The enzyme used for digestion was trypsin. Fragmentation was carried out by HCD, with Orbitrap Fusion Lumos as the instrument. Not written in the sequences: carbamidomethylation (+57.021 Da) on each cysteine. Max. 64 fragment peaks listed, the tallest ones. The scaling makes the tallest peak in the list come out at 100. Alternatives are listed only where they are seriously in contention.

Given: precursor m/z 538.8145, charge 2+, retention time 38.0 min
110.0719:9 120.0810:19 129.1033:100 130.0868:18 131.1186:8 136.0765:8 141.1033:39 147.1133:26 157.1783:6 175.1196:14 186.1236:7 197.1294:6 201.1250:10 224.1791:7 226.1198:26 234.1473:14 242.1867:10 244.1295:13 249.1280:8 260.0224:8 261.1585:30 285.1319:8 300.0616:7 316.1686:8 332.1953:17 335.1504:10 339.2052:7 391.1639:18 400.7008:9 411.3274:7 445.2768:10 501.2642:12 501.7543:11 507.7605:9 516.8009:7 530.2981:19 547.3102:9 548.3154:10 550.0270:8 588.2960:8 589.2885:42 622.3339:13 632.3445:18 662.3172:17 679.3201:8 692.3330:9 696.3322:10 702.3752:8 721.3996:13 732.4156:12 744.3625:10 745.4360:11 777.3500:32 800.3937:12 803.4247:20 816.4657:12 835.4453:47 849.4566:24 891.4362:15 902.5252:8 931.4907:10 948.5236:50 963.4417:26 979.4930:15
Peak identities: 147.11 = y_1, 261.16 = y_2, 332.20 = y_3, 445.28 = y_4, 721.40 = y_6, 835.45 = y_7, 948.52 = y_8, 242.19 = b_2, 632.34 = b_5, 745.44 = b_6, 816.47 = b_7, 129.10 = y_1-H2O, 130.09 = y_1-NH3, 244.13 = y_2-NH3, 931.49 = y_8-NH3, 224.18 = b_2-H2O, 339.21 = b_3-NH3, 530.30 = p-NH3(2+), 391.16 = NEF internal, 120.08 = F immonium
Possible identities: {"KLNEFLANK": "confident"}
Molecular formula: C49H81N13O14 | Theoretical neutral mass: 1075.6026 Da | Cleavages seen: 7 of 8 | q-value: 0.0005